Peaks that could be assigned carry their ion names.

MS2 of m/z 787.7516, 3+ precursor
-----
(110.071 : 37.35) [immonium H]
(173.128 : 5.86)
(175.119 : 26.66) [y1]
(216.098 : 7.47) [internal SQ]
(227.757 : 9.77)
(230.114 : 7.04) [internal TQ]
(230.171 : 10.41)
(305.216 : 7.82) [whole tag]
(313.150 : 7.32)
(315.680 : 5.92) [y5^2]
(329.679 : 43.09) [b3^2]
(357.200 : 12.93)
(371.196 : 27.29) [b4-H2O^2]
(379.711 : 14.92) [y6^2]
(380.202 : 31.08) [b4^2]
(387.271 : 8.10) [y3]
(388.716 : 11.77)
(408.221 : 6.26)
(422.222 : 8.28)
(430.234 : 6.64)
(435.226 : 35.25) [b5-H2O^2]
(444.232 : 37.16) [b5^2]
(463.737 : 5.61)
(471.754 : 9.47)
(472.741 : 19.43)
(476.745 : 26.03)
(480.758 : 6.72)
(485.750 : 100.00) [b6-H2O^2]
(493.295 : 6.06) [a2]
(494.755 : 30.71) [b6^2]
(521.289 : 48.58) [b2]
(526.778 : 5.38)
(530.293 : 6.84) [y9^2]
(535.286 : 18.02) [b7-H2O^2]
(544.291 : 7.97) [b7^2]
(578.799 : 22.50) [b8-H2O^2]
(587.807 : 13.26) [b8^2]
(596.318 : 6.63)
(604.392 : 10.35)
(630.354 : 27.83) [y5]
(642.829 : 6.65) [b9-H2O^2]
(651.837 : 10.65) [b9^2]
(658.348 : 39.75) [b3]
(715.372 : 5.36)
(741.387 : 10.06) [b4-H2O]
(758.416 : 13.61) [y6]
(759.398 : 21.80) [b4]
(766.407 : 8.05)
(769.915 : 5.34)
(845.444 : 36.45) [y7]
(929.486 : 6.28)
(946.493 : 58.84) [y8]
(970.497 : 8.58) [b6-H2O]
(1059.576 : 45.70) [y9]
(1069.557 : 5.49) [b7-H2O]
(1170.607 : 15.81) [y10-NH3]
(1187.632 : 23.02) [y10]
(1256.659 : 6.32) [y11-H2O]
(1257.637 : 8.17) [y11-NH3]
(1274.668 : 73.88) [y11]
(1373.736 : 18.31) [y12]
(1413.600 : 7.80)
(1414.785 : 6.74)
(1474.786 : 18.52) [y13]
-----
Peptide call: (+304.21)-SEHTQTVSQLTSQNEVLR
ID confidence: almost certain, 99%
Runners-up: n/a
PTMs: a TMTpro tag on the N-terminus; Calculated monoisotopic mass: 2360.2257 Da; Precursor error: +3.1 ppm; Matched intensity: 83%; Bonds covered: 14 of 17; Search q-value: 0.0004; Protein's organism: Homo sapiens; Observed mass: 2360.233 Da; Residues whose order the peaks leave open: S1-E2, N14-E15, V16-L17

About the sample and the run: The sample comes from Homo sapiens. Experimental condition: material: cells. The protease here was trypsin. Fragmentation | HCD.